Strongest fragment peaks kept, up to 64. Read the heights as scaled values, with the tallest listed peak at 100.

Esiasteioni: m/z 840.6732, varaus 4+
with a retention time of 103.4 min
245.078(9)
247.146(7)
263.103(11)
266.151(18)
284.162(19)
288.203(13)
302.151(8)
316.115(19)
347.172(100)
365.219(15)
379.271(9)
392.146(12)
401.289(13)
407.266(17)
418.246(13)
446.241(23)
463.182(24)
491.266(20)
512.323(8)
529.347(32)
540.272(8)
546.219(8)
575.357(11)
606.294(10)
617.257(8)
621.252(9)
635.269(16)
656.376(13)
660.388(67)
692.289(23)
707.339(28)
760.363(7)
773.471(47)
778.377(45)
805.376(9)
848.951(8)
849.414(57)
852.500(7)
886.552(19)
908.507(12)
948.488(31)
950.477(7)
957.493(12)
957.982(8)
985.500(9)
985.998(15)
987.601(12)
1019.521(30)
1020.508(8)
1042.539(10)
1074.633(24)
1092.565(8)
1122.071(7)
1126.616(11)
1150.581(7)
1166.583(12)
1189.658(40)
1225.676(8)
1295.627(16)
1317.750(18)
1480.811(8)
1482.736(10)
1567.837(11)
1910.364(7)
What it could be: {"TAFDEAIAELDTLSE[+57.0215]ESYKDSTLIMQLLR": "65%"}
Neutral mass: 3358.664 Da
Ions assigned:
245.078(9) [?]
247.146(7) [?]
263.103(11) [?]
266.151(18) [?]
284.162(19) [?]
288.203(13) [y_2]
302.151(8) [b_3-H2O]
316.115(19) [int(DEA)]
347.172(100) [?]
365.219(15) [?]
379.271(9) [?]
392.146(12) [int(FDE)]
401.289(13) [y_3]
407.266(17) [?]
418.246(13) [?]
446.241(23) [?]
463.182(24) [int(AFDE)]
491.266(20) [?]
512.323(8) [y_4-NH3]
529.347(32) [y_4]
540.272(8) [?]
546.219(8) [b_5-H2O]
575.357(11) [?]
606.294(10) [?]
617.257(8) [b_6-H2O]
621.252(9) [?]
635.269(16) [b_6]
656.376(13) [?]
660.388(67) [y_5]
692.289(23) [?]
707.339(28) [?]
760.363(7) [?]
773.471(47) [y_6]
778.377(45) [?]
805.376(9) [?]
848.951(8) [y_14^2]
849.414(57) [?]
852.500(7) [?]
886.552(19) [y_7]
908.507(12) [?]
948.488(31) [?]
950.477(7) [?]
957.493(12) [?]
957.982(8) [?]
985.500(9) [y_16^2]
985.998(15) [y_16^2 13C]
987.601(12) [y_8]
1019.521(30) [?]
1020.508(8) [?]
1042.539(10) [?]
1074.633(24) [y_9]
1092.565(8) [y_18^2]
1122.071(7) [?]
1126.616(11) [?]
1150.581(7) [?]
1166.583(12) [?]
1189.658(40) [y_10]
1225.676(8) [?]
1295.627(16) [?]
1317.750(18) [y_11]
1480.811(8) [y_12]
1482.736(10) [?]
1567.837(11) [y_13]
1910.364(7) [?]

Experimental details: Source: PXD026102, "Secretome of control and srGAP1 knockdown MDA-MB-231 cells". The biological source of the sample is Homo sapiens. Conditions of this sample: strain: MDA-MB-231; material: conditioned medium (secretome); health: breast cancer; time: 48 h conditioning. The proteins had been digested by trypsin. Recorded on Q Exactive HF.